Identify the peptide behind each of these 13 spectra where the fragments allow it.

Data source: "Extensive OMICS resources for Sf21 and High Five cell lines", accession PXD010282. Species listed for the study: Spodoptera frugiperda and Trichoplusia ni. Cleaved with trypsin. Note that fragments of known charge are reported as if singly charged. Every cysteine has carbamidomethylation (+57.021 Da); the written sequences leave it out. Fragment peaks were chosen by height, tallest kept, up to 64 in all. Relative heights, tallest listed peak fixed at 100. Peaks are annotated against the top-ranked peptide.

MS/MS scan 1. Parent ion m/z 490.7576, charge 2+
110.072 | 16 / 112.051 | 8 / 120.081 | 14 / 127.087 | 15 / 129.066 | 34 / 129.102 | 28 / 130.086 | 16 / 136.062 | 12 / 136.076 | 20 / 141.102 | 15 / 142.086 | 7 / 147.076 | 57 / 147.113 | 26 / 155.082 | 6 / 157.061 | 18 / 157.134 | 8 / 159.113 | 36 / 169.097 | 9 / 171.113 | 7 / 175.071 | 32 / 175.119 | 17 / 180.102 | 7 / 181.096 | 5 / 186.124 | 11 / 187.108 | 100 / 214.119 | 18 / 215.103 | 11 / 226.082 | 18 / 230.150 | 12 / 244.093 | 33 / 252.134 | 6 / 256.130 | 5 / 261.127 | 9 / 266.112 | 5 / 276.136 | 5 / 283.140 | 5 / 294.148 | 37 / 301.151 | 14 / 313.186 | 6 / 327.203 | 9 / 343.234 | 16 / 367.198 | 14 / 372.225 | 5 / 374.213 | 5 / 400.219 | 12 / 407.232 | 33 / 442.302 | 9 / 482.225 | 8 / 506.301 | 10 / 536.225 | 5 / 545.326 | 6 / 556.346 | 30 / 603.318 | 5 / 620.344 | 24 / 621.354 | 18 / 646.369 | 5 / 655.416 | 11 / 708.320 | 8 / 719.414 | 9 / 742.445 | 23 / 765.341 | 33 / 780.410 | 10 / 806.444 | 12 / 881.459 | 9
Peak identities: {"147.113": "y1+", "294.148": "y2+", "407.232": "y3+", "506.301": "y4+", "620.344": "y5+", "719.414": "y6+", "806.444": "y7+", "175.071": "b2+", "129.102": "y1-H2O+", "130.086": "y1-NH3+", "230.150": "y2-CH4SO+", "276.136": "y2-H2O+", "343.234": "y3-CH4SO+", "442.302": "y4-CH4SO+", "556.346": "y5-CH4SO+", "603.318": "y5-NH3+", "655.416": "y6-CH4SO+", "742.445": "y7-CH4SO+", "157.061": "b2-H2O+", "244.093": "b3-H2O+", "147.076": "a2+", "283.140": "SVN-H2O internal", "301.151": "SVN internal", "313.186": "VNV internal", "327.203": "NVL internal", "400.219": "SVNV internal"}
Peptide matches:
1. SSSVNVLM[Oxidation]K (confident)
Formula: C40H73N11O15S | Bonds covered: 7 of 8 | Measured neutral mass: 979.501 Da | Order taken from the database: none

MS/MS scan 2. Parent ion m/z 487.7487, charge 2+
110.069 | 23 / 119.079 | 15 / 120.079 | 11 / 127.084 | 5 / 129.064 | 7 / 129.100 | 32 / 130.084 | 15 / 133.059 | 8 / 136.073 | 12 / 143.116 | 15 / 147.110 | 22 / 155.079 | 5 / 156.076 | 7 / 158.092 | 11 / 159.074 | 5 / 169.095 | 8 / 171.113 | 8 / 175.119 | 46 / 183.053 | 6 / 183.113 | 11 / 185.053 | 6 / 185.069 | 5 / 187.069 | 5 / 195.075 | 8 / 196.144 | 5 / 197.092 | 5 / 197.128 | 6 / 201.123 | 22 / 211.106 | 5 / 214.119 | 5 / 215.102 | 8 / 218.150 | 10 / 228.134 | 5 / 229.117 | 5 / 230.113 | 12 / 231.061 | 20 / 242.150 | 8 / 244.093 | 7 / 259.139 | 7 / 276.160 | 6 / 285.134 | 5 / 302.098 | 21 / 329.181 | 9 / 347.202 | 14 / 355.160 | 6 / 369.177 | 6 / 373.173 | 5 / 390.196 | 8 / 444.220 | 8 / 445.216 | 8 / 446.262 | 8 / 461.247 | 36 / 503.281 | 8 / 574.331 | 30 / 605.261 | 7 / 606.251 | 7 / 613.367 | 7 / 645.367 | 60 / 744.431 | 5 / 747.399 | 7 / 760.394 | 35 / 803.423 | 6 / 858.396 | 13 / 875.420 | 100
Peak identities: none
Peptide matches: unidentified
Measured neutral mass: 973.483 Da

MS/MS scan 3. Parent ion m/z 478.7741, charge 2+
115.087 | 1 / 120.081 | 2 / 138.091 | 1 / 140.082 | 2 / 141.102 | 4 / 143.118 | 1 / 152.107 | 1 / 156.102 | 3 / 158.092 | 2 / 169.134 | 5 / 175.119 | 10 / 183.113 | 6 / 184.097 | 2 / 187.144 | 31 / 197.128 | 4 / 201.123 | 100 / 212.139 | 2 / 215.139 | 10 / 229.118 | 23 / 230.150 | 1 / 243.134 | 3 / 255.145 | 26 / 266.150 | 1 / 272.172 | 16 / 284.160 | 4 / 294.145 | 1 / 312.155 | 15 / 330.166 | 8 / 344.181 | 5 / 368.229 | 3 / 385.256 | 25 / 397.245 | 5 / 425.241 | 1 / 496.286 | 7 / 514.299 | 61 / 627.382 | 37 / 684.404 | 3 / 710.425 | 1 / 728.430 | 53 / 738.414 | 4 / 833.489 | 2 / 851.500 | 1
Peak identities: {"175.119": "y1+", "272.172": "y2+", "385.256": "y3+", "514.299": "y4+", "627.382": "y5+", "728.430": "y6+", "229.118": "b2+", "330.166": "b3+", "158.092": "y1-NH3+", "255.145": "y2-NH3+", "368.229": "y3-NH3+", "496.286": "y4-H2O+", "710.425": "y6-H2O+", "312.155": "b3-H2O+", "425.241": "b4-H2O+", "201.123": "a2+", "187.144": "LT-CO internal", "197.128": "LT-H2O internal", "215.139": "LT internal", "243.134": "IE internal", "344.181": "TIE internal"}
Peptide matches:
1. DLTIELPR (confident)
Formula: C42H73N11O14 | Bonds covered: 6 of 7 | Measured neutral mass: 955.534 Da | Order taken from the database: D1-L2

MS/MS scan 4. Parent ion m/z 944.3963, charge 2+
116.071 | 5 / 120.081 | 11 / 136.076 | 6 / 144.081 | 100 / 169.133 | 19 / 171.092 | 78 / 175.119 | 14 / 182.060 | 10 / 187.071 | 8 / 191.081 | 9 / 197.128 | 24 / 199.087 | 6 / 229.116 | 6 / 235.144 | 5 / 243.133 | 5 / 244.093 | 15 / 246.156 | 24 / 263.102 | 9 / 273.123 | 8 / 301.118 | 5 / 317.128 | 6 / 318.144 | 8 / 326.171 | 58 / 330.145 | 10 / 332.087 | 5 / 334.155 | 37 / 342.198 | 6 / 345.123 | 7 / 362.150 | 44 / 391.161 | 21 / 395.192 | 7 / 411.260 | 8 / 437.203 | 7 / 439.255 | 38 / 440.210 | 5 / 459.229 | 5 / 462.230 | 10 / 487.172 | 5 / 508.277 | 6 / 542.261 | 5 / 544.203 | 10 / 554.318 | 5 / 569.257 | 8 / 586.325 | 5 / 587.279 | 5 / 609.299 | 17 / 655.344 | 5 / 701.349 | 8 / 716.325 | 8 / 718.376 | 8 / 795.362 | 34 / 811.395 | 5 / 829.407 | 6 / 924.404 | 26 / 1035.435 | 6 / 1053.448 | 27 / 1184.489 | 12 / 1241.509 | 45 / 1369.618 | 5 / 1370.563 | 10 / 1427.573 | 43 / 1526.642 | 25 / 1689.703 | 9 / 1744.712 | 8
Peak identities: none
Peptide matches: no reliable match
Measured neutral mass: 1886.778 Da

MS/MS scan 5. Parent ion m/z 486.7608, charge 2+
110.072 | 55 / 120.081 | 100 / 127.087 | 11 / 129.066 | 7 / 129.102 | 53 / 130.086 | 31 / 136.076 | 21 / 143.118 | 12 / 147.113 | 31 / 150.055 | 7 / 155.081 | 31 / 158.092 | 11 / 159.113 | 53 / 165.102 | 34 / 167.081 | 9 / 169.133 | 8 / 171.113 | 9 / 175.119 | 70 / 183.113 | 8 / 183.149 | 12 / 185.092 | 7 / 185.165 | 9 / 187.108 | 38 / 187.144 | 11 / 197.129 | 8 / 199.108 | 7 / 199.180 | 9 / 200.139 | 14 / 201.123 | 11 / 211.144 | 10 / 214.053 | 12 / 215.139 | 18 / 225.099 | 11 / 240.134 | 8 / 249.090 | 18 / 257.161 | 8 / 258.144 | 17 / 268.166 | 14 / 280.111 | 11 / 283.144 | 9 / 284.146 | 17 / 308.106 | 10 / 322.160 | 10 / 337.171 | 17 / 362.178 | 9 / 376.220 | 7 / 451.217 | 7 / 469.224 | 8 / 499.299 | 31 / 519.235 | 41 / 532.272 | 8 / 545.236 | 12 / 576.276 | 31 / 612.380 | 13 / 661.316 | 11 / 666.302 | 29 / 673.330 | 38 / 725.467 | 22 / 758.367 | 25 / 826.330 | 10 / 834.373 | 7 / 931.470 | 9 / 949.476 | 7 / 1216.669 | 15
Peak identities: none
Peptide matches: no reliable match
Measured neutral mass: 971.507 Da

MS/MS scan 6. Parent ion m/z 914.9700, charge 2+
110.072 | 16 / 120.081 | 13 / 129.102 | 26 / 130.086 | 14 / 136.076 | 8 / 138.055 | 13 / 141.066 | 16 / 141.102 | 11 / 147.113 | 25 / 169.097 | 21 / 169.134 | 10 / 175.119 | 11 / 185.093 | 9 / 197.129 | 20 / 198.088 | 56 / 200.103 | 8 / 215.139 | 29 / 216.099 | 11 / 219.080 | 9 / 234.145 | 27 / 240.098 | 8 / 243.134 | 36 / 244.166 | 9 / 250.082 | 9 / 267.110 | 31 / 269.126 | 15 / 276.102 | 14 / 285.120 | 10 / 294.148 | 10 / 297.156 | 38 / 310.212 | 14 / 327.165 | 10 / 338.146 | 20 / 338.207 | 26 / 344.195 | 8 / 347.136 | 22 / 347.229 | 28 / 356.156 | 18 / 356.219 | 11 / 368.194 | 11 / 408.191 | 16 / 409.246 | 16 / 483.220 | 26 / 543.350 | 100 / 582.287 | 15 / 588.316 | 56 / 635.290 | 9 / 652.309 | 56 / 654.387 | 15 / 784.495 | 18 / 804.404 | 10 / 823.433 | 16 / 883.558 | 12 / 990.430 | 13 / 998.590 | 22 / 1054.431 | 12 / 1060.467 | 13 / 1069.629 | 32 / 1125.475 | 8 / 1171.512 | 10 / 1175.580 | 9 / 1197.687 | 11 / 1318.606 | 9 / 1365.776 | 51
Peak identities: none
Peptide matches: no peptide assigned
Measured neutral mass: 1827.925 Da

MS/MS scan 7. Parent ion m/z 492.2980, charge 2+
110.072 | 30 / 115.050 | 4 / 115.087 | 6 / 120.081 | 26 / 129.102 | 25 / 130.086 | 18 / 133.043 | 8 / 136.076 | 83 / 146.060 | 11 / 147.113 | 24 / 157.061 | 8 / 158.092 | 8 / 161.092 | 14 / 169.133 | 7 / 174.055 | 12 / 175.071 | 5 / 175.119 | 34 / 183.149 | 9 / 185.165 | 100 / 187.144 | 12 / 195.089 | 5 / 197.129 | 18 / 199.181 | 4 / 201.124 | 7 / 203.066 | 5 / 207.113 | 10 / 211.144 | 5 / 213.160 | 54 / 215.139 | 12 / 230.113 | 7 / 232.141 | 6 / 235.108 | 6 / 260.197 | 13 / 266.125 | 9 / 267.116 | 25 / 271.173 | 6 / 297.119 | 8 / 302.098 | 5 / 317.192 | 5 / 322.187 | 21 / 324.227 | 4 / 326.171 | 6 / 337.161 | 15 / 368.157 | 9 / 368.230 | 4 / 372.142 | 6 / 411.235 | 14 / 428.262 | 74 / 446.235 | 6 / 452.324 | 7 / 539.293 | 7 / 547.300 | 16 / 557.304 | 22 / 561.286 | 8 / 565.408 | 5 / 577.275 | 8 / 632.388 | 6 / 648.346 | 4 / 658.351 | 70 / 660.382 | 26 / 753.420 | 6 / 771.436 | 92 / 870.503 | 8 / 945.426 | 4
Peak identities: {"175.119": "y1+", "232.141": "y2+", "428.262": "y4+", "557.304": "y5+", "658.351": "y6+", "771.436": "y7+", "870.503": "y8+", "213.160": "b2+", "158.092": "y1-NH3+", "411.235": "y4-NH3+", "539.293": "y5-H2O+", "753.420": "y7-H2O+", "185.165": "a2+", "169.133": "PV-CO internal", "187.144": "IT-CO internal", "197.129": "PV internal", "215.139": "IT internal", "326.171": "EPV internal"}
Peptide matches:
1. LVITEPVGR (confident)
Formula: C44H78N12O13 | Bonds covered: 7 of 8 | Measured neutral mass: 982.581 Da | Order taken from the database: P6-V7

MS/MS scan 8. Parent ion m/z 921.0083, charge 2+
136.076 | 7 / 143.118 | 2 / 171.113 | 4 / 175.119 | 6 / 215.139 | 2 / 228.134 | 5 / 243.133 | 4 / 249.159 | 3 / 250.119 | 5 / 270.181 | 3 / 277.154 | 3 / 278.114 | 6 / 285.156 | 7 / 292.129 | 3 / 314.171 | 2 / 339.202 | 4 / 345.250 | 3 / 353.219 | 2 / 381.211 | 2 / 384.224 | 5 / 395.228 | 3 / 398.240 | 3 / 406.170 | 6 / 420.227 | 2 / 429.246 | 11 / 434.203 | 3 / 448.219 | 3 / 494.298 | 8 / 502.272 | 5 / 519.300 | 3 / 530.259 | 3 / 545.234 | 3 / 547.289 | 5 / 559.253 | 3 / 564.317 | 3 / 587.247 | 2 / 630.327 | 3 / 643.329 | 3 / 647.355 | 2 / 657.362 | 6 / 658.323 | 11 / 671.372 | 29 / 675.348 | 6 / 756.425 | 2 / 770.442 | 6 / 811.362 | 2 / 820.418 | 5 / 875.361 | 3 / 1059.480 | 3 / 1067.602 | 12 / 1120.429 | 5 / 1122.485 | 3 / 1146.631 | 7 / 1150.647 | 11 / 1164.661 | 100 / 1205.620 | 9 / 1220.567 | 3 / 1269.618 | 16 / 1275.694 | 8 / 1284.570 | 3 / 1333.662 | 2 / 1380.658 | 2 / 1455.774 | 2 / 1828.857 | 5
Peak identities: none
Peptide matches: unidentified
Measured neutral mass: 1840.002 Da

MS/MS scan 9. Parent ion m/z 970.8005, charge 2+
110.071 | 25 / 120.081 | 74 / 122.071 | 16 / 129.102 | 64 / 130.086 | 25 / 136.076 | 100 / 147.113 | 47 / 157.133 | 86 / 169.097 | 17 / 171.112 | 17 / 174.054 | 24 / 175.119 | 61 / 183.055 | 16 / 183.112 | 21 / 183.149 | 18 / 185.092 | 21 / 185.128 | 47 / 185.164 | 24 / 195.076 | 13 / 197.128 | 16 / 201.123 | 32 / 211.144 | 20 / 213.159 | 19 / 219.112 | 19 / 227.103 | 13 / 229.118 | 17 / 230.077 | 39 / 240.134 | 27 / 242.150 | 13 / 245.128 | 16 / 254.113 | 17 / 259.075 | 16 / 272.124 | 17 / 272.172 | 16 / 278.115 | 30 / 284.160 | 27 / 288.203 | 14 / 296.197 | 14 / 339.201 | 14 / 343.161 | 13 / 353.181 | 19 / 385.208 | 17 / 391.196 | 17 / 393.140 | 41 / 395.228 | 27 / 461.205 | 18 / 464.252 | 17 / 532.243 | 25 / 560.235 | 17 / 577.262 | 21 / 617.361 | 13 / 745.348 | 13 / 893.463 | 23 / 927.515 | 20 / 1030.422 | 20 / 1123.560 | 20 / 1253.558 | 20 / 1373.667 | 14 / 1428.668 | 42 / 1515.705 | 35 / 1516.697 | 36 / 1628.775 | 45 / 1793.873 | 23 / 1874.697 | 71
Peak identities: none
Peptide matches: none found
Measured neutral mass: 1939.586 Da

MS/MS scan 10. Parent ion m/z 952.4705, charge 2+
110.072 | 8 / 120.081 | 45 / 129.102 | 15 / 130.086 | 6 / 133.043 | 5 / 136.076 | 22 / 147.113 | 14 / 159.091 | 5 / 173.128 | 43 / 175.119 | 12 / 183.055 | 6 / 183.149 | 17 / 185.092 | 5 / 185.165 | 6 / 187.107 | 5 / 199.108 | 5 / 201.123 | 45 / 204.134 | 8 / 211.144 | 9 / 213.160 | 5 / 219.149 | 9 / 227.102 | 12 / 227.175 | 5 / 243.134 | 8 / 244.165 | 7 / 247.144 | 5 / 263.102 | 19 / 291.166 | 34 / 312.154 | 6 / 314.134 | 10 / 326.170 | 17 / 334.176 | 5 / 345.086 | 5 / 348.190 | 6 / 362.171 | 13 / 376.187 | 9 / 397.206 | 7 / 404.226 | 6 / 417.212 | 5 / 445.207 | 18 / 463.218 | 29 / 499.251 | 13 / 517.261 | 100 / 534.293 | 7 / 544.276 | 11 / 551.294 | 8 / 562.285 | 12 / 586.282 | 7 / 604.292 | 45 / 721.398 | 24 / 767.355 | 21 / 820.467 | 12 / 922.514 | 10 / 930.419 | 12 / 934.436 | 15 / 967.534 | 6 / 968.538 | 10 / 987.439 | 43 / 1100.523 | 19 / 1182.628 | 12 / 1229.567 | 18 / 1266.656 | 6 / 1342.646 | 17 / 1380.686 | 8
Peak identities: {"147.113": "y1+", "204.134": "y2+", "291.166": "y3+", "820.467": "y7+", "326.170": "b3+", "129.102": "y1-H2O+", "130.086": "y1-NH3+", "187.107": "y2-NH3+", "201.123": "a2+", "133.043": "C(cam) immonium"}
Peptide matches:
1. IDPEDPRCTRLM[Oxidation]LSGK (leaning)
Measured neutral mass: 1902.926 Da

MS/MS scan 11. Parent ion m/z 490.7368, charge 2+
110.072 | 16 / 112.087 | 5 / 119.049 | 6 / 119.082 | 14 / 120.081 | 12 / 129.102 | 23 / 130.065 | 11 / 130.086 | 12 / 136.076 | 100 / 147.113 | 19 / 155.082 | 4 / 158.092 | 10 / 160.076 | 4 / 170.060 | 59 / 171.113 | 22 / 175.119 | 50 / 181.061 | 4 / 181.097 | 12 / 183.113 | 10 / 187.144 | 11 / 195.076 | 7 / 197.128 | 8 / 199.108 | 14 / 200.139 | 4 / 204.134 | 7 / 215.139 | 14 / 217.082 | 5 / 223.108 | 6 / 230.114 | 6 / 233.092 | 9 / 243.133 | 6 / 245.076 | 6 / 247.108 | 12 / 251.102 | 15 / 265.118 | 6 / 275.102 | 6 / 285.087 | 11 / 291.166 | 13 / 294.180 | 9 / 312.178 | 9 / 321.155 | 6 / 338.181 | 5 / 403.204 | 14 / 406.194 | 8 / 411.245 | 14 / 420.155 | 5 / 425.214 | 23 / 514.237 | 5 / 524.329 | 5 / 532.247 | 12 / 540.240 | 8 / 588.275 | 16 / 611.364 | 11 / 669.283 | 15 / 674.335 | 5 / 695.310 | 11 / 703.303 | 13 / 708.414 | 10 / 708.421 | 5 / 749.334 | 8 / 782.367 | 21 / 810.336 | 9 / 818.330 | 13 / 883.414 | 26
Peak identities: none
Peptide matches: unassigned
Measured neutral mass: 979.459 Da

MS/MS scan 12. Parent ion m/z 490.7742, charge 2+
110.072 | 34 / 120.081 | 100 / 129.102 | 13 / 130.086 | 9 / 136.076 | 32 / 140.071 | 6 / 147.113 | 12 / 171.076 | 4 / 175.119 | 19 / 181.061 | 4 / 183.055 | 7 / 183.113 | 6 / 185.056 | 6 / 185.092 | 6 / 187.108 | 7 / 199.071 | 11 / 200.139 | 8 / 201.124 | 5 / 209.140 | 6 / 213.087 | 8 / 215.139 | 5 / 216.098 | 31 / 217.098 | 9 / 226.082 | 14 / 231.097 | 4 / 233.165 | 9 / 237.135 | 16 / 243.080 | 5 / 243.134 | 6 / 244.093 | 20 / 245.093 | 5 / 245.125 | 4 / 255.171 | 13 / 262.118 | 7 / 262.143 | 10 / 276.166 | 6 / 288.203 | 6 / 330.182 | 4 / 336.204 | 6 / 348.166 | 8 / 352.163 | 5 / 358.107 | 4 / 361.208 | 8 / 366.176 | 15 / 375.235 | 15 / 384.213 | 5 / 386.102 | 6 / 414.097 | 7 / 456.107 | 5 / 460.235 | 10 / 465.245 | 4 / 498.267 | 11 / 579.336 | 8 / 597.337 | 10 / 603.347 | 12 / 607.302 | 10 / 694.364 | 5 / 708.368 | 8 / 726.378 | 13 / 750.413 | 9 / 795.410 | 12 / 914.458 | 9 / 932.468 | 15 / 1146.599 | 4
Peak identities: none
Peptide matches: no reliable match
Measured neutral mass: 979.534 Da

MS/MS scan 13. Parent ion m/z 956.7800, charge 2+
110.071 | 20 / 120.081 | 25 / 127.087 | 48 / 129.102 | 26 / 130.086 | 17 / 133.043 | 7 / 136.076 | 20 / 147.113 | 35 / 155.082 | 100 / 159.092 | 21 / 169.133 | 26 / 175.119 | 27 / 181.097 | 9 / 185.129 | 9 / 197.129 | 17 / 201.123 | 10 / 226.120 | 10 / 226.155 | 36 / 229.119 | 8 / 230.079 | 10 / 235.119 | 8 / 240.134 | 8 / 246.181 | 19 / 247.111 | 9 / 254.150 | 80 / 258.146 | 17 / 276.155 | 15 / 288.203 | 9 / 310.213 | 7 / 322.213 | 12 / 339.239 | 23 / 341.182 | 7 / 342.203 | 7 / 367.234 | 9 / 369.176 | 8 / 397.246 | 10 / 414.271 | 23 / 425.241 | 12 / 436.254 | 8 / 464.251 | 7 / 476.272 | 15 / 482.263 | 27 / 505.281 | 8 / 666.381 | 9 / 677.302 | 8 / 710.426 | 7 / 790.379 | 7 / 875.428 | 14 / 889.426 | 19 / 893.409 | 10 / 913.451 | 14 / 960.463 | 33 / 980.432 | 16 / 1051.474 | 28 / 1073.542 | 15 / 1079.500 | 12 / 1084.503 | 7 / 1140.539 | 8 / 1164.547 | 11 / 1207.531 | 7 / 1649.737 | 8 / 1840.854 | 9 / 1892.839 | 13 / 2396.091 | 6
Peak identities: none
Peptide matches: no confident match
Measured neutral mass: 1911.545 Da